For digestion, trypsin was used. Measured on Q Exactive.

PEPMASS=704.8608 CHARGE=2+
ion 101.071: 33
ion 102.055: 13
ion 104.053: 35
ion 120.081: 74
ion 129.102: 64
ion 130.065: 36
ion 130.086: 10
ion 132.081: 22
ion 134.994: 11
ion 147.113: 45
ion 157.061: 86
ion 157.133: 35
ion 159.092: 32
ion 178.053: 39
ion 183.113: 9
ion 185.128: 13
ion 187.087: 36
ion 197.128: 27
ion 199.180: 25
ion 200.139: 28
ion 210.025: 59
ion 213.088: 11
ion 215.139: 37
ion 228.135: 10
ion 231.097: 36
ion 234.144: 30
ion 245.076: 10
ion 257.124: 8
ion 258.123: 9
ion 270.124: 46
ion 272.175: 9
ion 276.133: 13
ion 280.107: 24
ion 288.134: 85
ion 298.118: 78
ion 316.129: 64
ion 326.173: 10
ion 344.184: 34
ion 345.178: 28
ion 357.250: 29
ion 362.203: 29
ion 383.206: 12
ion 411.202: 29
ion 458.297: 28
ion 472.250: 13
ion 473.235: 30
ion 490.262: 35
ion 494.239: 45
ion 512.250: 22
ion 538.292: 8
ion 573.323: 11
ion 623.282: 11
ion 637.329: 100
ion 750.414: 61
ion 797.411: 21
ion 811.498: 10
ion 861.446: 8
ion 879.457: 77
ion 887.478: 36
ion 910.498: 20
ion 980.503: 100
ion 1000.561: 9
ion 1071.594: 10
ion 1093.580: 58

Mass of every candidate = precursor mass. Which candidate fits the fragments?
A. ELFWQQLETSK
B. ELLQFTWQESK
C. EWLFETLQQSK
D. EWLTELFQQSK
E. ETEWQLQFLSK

The answer is D. b and y ions matched: 2 for A, 2 for B, 7 for C, 10 for D and 3 for E.

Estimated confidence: confident
Explained peaks: 147.113 = y1, 234.144 = y2, 362.203 = y3, 490.262 = y4, 637.329 = y5, 750.414 = y6, 879.457 = y7, 980.503 = y8, 1093.580 = y9, 316.129 = b2, 129.102 = y1-H2O, 130.086 = y1-NH3, 345.178 = y3-NH3, 472.250 = y4-H2O, 473.235 = y4-NH3, 861.446 = y7-H2O, 538.292 = y9-H2O++, 298.118 = b2-H2O, 411.202 = b3-H2O, 512.250 = b4-H2O, 102.055 = a1, 288.134 = a2, 197.128 = internal-LT-H2O, 213.088 = internal-TE-H2O, 215.139 = internal-LT, 231.097 = internal-TE, 257.124 = internal-QQ, 276.133 = internal-FQ, 101.071 = immonium Q, 120.081 = immonium F, 159.092 = immonium W
Probably co-isolated: ILQEAQNLMALTNVDTPLK [z=3] - 357.250 = y3, 458.297 = y4, 573.323 = y5, 797.411 = b7, 887.478 = y8, 910.498 = b8, 1000.561 = y9